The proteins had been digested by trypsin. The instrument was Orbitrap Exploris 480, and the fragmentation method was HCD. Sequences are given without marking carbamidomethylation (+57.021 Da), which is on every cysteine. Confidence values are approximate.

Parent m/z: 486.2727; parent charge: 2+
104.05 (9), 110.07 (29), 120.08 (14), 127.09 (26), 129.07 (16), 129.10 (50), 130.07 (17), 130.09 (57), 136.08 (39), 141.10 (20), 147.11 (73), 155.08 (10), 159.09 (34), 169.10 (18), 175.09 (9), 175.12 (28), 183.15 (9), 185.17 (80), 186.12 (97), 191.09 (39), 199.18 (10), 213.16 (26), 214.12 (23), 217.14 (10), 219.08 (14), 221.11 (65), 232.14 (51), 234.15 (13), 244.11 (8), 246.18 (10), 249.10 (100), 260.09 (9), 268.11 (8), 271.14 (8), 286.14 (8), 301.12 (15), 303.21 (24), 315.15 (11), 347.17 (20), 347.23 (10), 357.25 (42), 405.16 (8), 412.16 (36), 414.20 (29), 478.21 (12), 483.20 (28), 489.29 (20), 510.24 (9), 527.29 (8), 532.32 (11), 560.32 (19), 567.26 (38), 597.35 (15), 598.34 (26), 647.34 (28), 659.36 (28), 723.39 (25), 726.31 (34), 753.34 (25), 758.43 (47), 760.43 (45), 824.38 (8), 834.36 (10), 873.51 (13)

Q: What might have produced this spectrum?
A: NVVGNMPLK (0.98)

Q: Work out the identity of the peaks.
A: {"imm(M)": 104.05, "y(1)-H2O": 129.10, "y(1)-NH3": 130.09, "y(1)": 147.11, "a(2)": 186.12, "b(2)": 214.12, "internal VGN": 271.14, "y(3)": 357.25, "y(6)": 659.36, "y(7)": 758.43}
Another precursor seems to contribute: VLIDNAISK (2+, m/z 486.79): b(2) 213.16, y(2) 234.15, y(3) 347.23, y(5) 532.32, y(6) 647.34, y(7) 760.43, y(8) 873.51